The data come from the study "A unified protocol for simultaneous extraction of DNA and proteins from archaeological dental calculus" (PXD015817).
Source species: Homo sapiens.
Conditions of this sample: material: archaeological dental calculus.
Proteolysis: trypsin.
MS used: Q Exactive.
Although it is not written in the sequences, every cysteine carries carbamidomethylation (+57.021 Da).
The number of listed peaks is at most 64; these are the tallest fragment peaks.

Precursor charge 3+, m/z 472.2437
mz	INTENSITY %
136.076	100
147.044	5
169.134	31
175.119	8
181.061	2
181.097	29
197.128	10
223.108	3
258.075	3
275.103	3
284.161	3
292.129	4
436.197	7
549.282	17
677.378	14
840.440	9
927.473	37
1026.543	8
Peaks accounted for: 136.076 = immonium Y; 169.134 = int(PV-28); 175.119 = y1; 197.128 = int(PV); 275.103 = b2-17; 284.161 = int(PVS); 292.129 = b2; 436.197 = y3; 549.282 = y4; 677.378 = y5; 840.440 = y6; 927.473 = y7; 1026.543 = y8
Assignment: YQPVSYKLCTR
Chance of being right: 99%
Could also be: none found
Elemental formula: C63H99N17O18S
Precursor mass error: +1.3 ppm
Bond coverage: 8 of 10
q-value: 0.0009
Stretches of unproven order: Y1-Q2, C9-T10